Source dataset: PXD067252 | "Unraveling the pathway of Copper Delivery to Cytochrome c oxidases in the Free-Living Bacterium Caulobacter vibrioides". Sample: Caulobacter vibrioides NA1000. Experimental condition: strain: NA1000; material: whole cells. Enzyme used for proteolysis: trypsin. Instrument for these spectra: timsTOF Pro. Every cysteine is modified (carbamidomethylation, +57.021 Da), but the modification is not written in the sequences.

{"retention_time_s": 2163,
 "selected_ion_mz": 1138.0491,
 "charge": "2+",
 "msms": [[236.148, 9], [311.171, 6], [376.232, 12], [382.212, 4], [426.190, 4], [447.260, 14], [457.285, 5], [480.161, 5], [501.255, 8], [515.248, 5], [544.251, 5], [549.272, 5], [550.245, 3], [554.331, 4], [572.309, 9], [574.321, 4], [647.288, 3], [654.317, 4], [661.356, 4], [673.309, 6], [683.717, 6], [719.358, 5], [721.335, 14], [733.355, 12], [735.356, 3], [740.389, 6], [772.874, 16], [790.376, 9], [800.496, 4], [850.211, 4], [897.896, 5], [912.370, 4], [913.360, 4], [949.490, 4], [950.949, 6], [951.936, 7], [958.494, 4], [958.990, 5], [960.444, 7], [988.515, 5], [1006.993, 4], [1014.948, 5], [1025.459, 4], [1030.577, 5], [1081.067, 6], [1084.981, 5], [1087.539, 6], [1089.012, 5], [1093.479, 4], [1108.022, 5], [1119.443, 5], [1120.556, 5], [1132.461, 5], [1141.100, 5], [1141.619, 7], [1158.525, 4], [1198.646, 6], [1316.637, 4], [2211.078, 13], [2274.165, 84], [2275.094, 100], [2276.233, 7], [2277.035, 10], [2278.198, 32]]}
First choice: VYLANGDPEGAAEVVAM(ox)APADAK
How sure: 90%
Modified residues: oxidation on M17
Explained intensity: 27%
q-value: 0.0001
Species: Caulobacter vibrioides
Order taken from the database: V1-Y2, L3-A4, N5-D7, P8-E9, G10-A12, A16-M17, A18-K23
Peak labels:
parent 2275.094
b4 447.260
b7 733.355
y8 790.376
y6 572.309
y10 988.515
y21^2 1006.993
b12 1158.525
y14 1316.637